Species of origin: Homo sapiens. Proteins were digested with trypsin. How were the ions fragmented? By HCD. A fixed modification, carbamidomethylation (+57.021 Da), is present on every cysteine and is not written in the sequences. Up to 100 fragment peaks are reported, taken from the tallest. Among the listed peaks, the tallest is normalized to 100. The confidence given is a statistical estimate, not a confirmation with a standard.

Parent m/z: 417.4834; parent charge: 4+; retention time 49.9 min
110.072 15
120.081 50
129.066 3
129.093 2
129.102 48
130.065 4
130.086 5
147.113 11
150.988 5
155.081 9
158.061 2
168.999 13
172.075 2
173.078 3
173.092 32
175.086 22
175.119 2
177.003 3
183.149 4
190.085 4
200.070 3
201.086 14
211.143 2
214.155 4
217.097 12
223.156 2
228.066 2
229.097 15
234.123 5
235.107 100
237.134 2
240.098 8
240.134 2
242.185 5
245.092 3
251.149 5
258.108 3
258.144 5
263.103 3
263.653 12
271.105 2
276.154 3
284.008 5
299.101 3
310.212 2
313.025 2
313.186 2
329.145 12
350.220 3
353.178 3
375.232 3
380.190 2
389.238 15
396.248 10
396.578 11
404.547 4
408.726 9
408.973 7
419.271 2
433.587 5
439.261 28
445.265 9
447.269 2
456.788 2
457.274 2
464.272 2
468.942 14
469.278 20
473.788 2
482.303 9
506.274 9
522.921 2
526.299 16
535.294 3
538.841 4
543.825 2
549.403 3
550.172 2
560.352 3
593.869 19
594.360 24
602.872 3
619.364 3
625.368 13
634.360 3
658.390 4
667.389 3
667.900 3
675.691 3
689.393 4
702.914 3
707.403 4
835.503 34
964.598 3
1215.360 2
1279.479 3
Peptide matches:
* N(deam)FAEQLKPLVHLEK 0.99
Modified residues: deamidation on N1; Bonds covered: 11 of 13; Neutral mass: 1665.904 Da; Residues whose order the peaks leave open: N1-F2, P8-L9
Interpreted peaks:
| m/z | ion |
|---|---|
| 110.072 | immonium H |
| 120.081 | immonium F |
| 129.102 | y1-H2O+ |
| 130.086 | y1-NH3+ |
| 147.113 | y1+ |
| 173.092 | internal-AE-CO |
| 183.149 | internal-PL-CO |
| 201.086 | internal-AE |
| 211.143 | internal-PL |
| 223.156 | internal-HL-CO |
| 235.107 | a2+ |
| 237.134 | internal-VH |
| 240.098 | internal-EQ-H2O |
| 242.185 | internal-LK |
| 245.092 | b2-H2O+ |
| 251.149 | internal-HL |
| 258.108 | internal-EQ |
| 258.144 | y2-H2O+ |
| 263.103 | b2+ |
| 263.653 | y4++ |
| 276.154 | y2+ |
| 310.212 | internal-PLV |
| 313.186 | y5++ |
| 329.145 | internal-AEQ |
| 350.220 | internal-LVH |
| 380.190 | internal-HLE |
| 389.238 | y3+ |
| 445.265 | y11+++ |
| 447.269 | internal-PLVH |
| 468.942 | y12+++ |
| 469.278 | y12+++ isotope |
| 473.788 | y8-NH3++ |
| 482.303 | y8++ |
| 526.299 | y4+ |
| 538.841 | y9++ |
| 560.352 | internal-PLVHL |
| 593.869 | y10-H2O++ |
| 594.360 | y10-NH3++ |
| 602.872 | y10++ |
| 625.368 | y5+ |
| 658.390 | y11-H2O++ |
| 667.389 | y11++ |
| 689.393 | internal-PLVHLE |
| 702.914 | y12++ |
| 835.503 | y7+ |